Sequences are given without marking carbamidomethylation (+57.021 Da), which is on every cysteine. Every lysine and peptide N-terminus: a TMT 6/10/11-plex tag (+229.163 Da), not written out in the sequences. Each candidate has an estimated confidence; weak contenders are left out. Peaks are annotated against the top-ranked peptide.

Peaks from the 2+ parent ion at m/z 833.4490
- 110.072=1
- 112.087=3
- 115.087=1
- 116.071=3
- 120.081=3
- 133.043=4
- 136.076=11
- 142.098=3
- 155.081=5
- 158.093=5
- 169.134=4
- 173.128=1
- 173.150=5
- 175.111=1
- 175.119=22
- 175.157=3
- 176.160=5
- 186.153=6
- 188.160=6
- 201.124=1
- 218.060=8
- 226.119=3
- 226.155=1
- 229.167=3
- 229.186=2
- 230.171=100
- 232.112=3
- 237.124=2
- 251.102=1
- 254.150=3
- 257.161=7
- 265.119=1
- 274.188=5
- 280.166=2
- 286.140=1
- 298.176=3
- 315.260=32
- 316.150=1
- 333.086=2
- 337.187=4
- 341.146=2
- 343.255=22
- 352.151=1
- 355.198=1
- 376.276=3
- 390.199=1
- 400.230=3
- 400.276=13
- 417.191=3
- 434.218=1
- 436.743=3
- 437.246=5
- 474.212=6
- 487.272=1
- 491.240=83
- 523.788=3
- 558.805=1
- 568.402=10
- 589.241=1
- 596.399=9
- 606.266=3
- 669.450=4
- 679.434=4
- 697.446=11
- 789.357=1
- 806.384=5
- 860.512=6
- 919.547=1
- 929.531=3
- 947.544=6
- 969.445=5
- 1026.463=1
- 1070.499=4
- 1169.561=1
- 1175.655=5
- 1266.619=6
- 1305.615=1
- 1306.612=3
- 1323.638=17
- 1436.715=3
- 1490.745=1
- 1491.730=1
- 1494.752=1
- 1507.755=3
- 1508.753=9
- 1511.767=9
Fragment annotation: y1 +R = 175.119; y2 +V = 274.188; y3 +C = 434.218; y4 +G = 491.240; y5 +D = 606.266; y7 +SL = 806.384; y8 +Y = 969.445; y9 +T = 1070.499; y10 +V = 1169.561; y11 +P = 1266.619; y12 +G = 1323.638; b1 +I = 343.255; b2 +G = 400.276; b4 +PV = 596.399; b5 +T = 697.446; b6 +Y = 860.512; b7 +S = 947.544; b9 +LD = 1175.655; y1-NH3 = 158.093; y2-NH3 = 257.161; y3-NH3 = 417.191; y4-NH3 = 474.212; y5-NH3 = 589.241; y7-NH3 = 789.357; y12-NH3 = 1306.612; b5-H2O = 679.434; b7-H2O = 929.531; a1 = 315.260; a4 = 568.402; a5 = 669.450; a7 = 919.547; GP internal = 155.081; VT-CO internal = 173.128; VT internal = 201.124; GC internal = 218.060; TY-CO internal = 237.124; YS internal = 251.102; GPV internal = 254.150; TY internal = 265.119; PVT-H2O internal = 280.166; LDG internal = 286.140; PVT internal = 298.176; SLD internal = 316.150; DGC internal = 333.086; TYS internal = 352.151; GPVT internal = 355.198; R-NH3 immonium = 112.087; C(cam) immonium = 133.043; Y immonium = 136.076; tag ion = 230.171
Rank 1: IGPVTYSLDGCVR
Match confidence: 99%
Could also be: none in contention
PTMs: only the fixed ones; Mass error: +4.5 ppm; Intensity explained: 80%; Bonds covered: 12 of 12; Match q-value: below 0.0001; Protein match: Laminin subunit alpha-2 (Lama2, Q60675); Observed mass: 1664.883 Da; Order not shown by the fragments: none

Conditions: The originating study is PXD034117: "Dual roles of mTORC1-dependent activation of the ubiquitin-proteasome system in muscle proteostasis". Sample from Mus musculus. Sample details: material: skeletal muscle. Cleavage enzyme: trypsin. These spectra were measured on Q Exactive HF.